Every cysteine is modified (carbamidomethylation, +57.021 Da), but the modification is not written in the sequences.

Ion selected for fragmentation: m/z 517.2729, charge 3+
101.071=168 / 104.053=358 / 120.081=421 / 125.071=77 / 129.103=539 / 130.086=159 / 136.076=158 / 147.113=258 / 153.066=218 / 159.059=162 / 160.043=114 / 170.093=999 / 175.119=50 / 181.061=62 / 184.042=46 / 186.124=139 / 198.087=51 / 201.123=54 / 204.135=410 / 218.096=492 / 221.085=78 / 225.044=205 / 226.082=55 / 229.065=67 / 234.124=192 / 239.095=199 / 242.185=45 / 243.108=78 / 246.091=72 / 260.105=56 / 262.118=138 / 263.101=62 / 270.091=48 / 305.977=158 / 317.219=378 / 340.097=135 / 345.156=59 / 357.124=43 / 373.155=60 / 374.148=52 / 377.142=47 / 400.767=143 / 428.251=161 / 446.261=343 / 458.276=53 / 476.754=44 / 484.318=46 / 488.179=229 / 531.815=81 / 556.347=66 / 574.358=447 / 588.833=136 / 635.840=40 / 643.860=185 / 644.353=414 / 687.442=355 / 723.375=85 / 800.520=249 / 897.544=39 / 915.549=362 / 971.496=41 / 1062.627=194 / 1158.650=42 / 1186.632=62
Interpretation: NMQNFDLLKELGK (prob. 99%)
Share of listed intensity explained: 67% | Bond coverage: 11 of 12 | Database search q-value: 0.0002 | From protein: 3-deoxy-D-arabino-heptulosonate 7-phosphate synthase (aroF1, Q187E1) | Species: Clostridioides difficile
Assigned peaks: 101.071 = immonium Q; 104.053 = immonium M; 120.081 = immonium F; 129.103 = y1-H2O; 130.086 = y1-NH3; 147.113 = y1; 186.124 = y2-H2O; 204.135 = y2; 218.096 = a2; 229.065 = b2-NH3; 234.124 = int NF-CO; 242.185 = int LK; 243.108 = int QN; 246.091 = b2; 260.105 = int MQ; 262.118 = int NF; 263.101 = int FD; 317.219 = y3; 357.124 = b3-NH3; 374.148 = b3; 400.767 = y7^2; 428.251 = y4-H2O; 446.261 = y4; 458.276 = y8^2; 531.815 = y9^2; 556.347 = y5-H2O; 574.358 = y5; 588.833 = y10^2; 643.860 = y11-H2O^2; 644.353 = y11-NH3^2; 687.442 = y6; 800.520 = y7; 897.544 = y8-H2O; 915.549 = y8; 1062.627 = y9; 1158.650 = y10-H2O

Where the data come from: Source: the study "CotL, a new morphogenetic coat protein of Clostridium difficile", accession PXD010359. Sample source (organism): Clostridioides difficile 630. Conditions of this sample: strain: 630; material: spores; extract: total spore proteins, urea 8 M. Proteins were subjected to digestion with trypsin. Instrument and fragmentation method: Q Exactive HF, HCD.